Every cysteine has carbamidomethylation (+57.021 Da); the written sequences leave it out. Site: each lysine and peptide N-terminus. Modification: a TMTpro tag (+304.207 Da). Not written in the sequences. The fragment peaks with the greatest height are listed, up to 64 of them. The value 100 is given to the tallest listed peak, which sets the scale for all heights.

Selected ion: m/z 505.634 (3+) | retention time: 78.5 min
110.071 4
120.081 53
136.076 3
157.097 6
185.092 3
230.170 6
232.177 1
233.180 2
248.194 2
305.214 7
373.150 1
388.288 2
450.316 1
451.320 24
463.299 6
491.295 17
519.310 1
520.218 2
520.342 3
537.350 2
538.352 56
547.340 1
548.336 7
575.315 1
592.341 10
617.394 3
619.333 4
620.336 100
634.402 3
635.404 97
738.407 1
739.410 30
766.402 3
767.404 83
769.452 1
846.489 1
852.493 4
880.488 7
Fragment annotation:
- y1 +K, 451.320
- y2 +S, 538.352
- y3 +P, 635.404
- b1 +W, 491.295
- b2 +E, 620.336
- b3 +F, 767.404
- b4 +I, 880.488
- y2-H2O, 520.342
- y3-H2O, 617.394
- a1, 463.299
- a2, 592.341
- a3, 739.410
- a4, 852.493
- PS-CO internal, 157.097
- PS internal, 185.092
- imm F, 120.081
- tag ion, 305.214
Top candidate: WEFIPSK (near certain, 99%)
Modified residues: only the fixed ones
Chemical formula: C61[13C]14H113N11[15N]4O17
Calculated monoisotopic mass: 1513.8790 Da
Intensity explained: 91%
Bonds covered: 6 of 6
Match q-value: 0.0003
Source protein: V-type proton ATPase catalytic subunit A (Atp6v1a, A0A1W2Q641)
Residues: 179-185

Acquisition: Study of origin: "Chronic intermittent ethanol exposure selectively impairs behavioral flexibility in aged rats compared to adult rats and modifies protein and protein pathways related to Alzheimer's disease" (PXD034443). Organism: Rattus norvegicus. Protease for the digest: trypsin. The instrument was Q Exactive HF.